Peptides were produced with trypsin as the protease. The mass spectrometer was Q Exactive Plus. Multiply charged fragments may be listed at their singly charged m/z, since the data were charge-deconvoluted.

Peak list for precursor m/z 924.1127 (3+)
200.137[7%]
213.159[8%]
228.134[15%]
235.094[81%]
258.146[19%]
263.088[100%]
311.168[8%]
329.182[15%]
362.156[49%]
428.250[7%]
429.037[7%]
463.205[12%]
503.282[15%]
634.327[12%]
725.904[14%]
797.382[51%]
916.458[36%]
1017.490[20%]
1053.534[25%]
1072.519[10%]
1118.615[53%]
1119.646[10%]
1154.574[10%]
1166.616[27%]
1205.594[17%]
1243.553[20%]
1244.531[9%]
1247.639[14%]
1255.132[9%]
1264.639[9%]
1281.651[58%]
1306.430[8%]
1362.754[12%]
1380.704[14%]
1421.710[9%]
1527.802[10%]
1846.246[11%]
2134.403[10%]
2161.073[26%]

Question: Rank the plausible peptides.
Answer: MMVTFKDFNEFVDLQKYMNLEK
Match confidence: almost certain
Other possibilities: none

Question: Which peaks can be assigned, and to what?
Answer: 503.282: y4 | 634.327: y5 | 797.382: y6 | 1053.534: y8 | 1166.616: y9 | 1281.651: y10 | 1380.704: y11 | 1527.802: y12 | 2161.073: y17 | 1154.574: y18^2 | 263.088: b2 | 362.156: b3 | 463.205: b4 | 1243.553: b10 | 258.146: y2-H2O | 1264.639: y10-NH3 | 1072.519: y17-NH3^2 | 235.094: a2 | 200.137: int. NL-CO | 228.134: int. NL

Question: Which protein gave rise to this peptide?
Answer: Putative isocitrate lyase /carboxyphosphonoenolpyruvate phosphonomutase (NVIE_004460, A0A060HM36), residues 269 to 290.

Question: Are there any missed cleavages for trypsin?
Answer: Total missed: 2 (after K6 and K16).